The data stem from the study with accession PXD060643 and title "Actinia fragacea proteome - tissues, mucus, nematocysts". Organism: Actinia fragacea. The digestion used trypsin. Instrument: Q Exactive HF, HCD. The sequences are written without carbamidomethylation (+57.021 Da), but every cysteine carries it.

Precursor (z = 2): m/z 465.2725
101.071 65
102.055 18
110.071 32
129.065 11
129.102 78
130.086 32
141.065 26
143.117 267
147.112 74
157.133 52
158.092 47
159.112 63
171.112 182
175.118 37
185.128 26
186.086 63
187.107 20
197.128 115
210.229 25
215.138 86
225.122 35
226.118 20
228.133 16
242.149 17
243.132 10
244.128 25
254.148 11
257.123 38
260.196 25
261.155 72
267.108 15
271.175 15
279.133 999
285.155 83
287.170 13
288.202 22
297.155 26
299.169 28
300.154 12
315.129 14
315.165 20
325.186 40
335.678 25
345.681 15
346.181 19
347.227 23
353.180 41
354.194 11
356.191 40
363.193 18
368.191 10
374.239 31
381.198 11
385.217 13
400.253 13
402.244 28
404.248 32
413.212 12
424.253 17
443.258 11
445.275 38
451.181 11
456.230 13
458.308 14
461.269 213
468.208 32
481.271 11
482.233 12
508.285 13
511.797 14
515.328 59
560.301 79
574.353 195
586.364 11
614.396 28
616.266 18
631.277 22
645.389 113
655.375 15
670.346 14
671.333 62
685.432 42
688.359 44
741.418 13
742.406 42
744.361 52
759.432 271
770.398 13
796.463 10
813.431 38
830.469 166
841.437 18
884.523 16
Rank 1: VANALGGSIK
ID confidence: 99%
Calculated mass: 928.5342 Da; Precursor error: -4.0 ppm; Cleavages seen: 9 of 9; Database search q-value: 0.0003; Protein: Transgelin (LOC116290234, A0A6P8HBT5); Location: 65-74; Stretches of unproven order: none
Fragment matches: 147.11 is y1, 260.20 is y2, 347.23 is y3, 404.25 is y4, 461.27 is y5, 574.35 is y6, 645.39 is y7, 759.43 is y8, 830.47 is y9, 171.11 is b2, 285.16 is b3, 356.19 is b4, 670.35 is b8, 129.10 is y1-H2O, 130.09 is y1-NH3, 443.26 is y5-H2O, 741.42 is y8-H2O, 742.41 is y8-NH3, 508.29 is b6-H2O, 143.12 is a2, 228.13 is internal-LGG, 242.15 is internal-ALG, 257.12 is internal-ANA, 299.17 is internal-NAL, 315.17 is internal-LGGS